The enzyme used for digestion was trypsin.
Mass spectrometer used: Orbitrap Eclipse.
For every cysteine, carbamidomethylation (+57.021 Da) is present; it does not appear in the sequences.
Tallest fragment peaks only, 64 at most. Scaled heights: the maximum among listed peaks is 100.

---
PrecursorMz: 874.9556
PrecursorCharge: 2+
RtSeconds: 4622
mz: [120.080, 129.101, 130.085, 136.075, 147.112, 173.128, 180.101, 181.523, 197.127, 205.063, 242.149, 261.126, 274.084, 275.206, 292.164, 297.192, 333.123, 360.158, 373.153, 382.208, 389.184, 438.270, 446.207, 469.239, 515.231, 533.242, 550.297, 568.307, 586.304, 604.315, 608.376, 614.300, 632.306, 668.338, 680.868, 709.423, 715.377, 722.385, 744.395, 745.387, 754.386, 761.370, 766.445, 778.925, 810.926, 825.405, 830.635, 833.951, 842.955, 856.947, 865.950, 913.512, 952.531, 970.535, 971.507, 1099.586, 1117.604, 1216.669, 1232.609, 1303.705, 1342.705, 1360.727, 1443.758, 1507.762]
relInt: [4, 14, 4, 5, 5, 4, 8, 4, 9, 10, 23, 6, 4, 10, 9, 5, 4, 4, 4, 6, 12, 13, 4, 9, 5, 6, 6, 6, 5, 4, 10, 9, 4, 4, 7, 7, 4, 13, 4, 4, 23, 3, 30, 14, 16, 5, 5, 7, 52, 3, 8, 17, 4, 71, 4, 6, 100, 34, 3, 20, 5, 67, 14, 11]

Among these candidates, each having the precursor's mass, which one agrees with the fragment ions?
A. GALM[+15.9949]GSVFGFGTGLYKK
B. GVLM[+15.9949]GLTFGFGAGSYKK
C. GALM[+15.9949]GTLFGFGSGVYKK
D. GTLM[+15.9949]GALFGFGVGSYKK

A

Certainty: 99%
Identified fragments:
| m/z | ion |
|---|---|
| 147.11 | y1 +K |
| 275.21 | y2 +K |
| 438.27 | y3 +Y |
| 608.38 | y5 +GL |
| 709.42 | y6 +T |
| 766.45 | y7 +G |
| 913.51 | y8 +F |
| 970.54 | y9 +G |
| 1117.60 | y10 +F |
| 1216.67 | y11 +V |
| 1303.71 | y12 +S |
| 1360.73 | y13 +G |
| 680.87 | y13 2+ |
| 1507.76 | y14 +M[+15.9949] |
| 754.39 | y14 2+ |
| 810.93 | y15 2+ +L |
| 242.15 | b3 +GAL |
| 389.18 | b4 +M[+15.9949] |
| 446.21 | b5 +G |
| 533.24 | b6 +S |
| 632.31 | b7 +V |
| 129.10 | y1-H2O |
| 130.09 | y1-NH3 |
| 952.53 | y9-H2O |
| 1099.59 | y10-H2O |
| 550.30 | y10-H2O 2+ |
| 1342.71 | y13-H2O |
| 1443.76 | y14-CH4SO |
| 722.39 | y14-CH4SO 2+ |
| 778.93 | y15-CH4SO 2+ |
| 382.21 | b5-CH4SO |
| 469.24 | b6-CH4SO |
| 515.23 | b6-H2O |
| 568.31 | b7-CH4SO |
| 614.30 | b7-H2O |
| 715.38 | b8-CH4SO |
| 761.37 | b8-H2O |
| 604.32 | a7 |
| 842.96 | precursor-CH4SO 2+ |
| 865.95 | precursor-H2O 2+ |
| 205.06 | internal-M[+15.9949]G |
| 261.13 | internal-LM[+15.9949] |
| 292.16 | internal-YK |
| 120.08 | immonium F |
| 136.08 | immonium Y |